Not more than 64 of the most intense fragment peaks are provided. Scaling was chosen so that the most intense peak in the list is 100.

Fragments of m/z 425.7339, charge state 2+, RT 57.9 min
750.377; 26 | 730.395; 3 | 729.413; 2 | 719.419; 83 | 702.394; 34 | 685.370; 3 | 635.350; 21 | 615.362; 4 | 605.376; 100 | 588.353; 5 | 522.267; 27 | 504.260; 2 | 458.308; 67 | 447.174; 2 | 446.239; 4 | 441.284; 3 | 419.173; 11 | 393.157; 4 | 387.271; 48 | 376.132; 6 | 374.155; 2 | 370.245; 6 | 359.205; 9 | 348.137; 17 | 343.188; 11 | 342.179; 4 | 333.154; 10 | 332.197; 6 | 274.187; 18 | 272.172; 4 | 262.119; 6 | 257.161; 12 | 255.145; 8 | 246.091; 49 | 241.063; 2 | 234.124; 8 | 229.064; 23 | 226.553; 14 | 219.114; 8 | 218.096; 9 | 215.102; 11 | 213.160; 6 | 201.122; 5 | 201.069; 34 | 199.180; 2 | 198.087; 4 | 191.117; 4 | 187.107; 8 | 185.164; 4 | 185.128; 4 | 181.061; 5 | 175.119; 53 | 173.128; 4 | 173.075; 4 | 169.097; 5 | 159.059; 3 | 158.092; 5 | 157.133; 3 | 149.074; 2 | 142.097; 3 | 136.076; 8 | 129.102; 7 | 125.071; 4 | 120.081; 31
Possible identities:
1. MNFALVR (secure, 99%)
PTMs: none; Elemental formula: C38H63N11O9S; Precursor error: +0.2 ppm; Explained intensity: 69%; Protein: Probable 2,3-bisphosphoglycerate-independent phosphoglycerate mutase (apgM, H9UC07); Location: 222-228; Neutral mass: 849.453 Da
Interpreted peaks: 605.376 y5, 719.419 y6, 458.308 y4, 175.119 y1, 246.091 b2, 387.271 y3, 702.394 y6-NH3, 120.081 F immonium, 229.064 b2-NH3, 274.187 y2, 257.161 y2-NH3, 333.154 internal NFA, 218.096 a2, 219.114 internal FA, 234.124 internal NF-CO, 213.160 internal LV, 370.245 y3-NH3, 262.119 internal NF, 332.197 internal FAL, 376.132 b3-NH3, 158.092 y1-NH3, 588.353 y5-NH3, 393.157 b3, 185.128 internal AL, 191.117 internal FA-CO, 185.164 internal LV-CO, 446.239 internal NFAL, 157.133 internal AL-CO, 441.284 y4-NH3, 447.174 b4-NH3

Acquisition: Source species: Fervidobacterium pennivorans DSM 9078. Sample details: strain: DSM 9078; genome: CP003260. The sample was digested using trypsin. Data acquired on Orbitrap Exploris 480.